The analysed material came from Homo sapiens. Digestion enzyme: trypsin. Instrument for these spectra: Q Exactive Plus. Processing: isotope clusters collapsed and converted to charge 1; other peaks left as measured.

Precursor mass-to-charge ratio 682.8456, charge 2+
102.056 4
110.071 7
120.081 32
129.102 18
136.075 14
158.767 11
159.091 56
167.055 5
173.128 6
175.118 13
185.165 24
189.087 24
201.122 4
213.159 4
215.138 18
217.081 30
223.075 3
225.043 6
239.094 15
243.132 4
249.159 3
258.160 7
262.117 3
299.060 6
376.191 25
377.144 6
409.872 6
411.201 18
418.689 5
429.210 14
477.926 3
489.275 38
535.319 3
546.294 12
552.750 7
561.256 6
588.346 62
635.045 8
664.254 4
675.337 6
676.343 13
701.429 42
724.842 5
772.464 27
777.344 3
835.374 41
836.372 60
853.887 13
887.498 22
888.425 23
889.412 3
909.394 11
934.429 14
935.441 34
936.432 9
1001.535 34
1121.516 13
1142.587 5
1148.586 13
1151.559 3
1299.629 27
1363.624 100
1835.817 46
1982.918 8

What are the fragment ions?
m/z 588.346: y5
m/z 701.429: y6
m/z 489.275: y4
m/z 1001.535: y9
m/z 120.081: immonium F
m/z 217.081: b2
m/z 772.464: y7
m/z 376.191: y3
m/z 189.087: a2
m/z 887.498: y8
m/z 1148.586: y10
m/z 175.118: y1
m/z 377.144: internal-FND
m/z 102.056: immonium E
m/z 664.254: b6
m/z 777.344: b7

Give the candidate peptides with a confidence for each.
SEFNDAIVISNR
Estimated probability: 99%

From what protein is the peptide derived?
Neuralized-like protein 4 (NEURL4, Q96JN8), residues 743 to 754.

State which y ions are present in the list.
y1, y3, y4, y5, y6, y7, y8, y9 and y10.

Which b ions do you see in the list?
b2, b6 and b7.